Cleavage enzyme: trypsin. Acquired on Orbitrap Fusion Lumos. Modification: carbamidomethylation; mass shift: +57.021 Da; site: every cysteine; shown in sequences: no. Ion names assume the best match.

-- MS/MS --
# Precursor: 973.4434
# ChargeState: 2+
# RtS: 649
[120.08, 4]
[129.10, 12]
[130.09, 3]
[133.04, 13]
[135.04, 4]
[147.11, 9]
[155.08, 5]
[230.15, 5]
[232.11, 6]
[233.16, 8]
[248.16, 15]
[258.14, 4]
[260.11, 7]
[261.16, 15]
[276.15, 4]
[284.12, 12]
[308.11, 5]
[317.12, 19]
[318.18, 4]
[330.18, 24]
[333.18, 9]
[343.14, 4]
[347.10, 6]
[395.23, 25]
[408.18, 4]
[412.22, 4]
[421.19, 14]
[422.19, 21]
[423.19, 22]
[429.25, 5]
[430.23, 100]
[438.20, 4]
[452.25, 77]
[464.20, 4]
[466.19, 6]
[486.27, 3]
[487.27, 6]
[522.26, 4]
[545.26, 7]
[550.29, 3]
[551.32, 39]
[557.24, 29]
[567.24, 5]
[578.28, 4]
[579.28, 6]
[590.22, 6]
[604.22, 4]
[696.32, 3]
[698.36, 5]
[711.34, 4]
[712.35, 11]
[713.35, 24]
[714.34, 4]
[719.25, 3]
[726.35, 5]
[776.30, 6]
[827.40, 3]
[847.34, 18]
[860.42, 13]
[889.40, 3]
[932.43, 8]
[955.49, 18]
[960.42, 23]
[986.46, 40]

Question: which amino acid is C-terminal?
Lysine, written K.

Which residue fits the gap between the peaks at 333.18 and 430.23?
A residue mass of 97.05, that of proline (P), matches the observed gap of 97.05.

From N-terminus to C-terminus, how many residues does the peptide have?
18 residues.

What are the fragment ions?
147.11 -> y(1), 276.15 -> y(2), 333.18 -> y(3), 430.23 -> y(4), 545.26 -> y(5), 889.40 -> y(9), 986.46 -> y(10), 590.22 -> b(5), 776.30 -> b(6), 847.34 -> b(7), 960.42 -> b(8), 129.10 -> y(1)-H2O, 130.09 -> y(1)-NH3, 258.14 -> y(2)-H2O, 412.22 -> y(4)-H2O, 932.43 -> a(8), 284.12 -> int PGE, 343.14 -> int PGGM, 347.10 -> int CGE, 557.24 -> int PGGMVD, 133.04 -> immonium C(cam)

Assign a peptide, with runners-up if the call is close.
KDCGEWAIPGGMVDPGEK (confident)

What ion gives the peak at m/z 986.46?
Identity of m/z 986.46: y(10) - the last 10 residues (PGGMVDPGEK), charge 1+.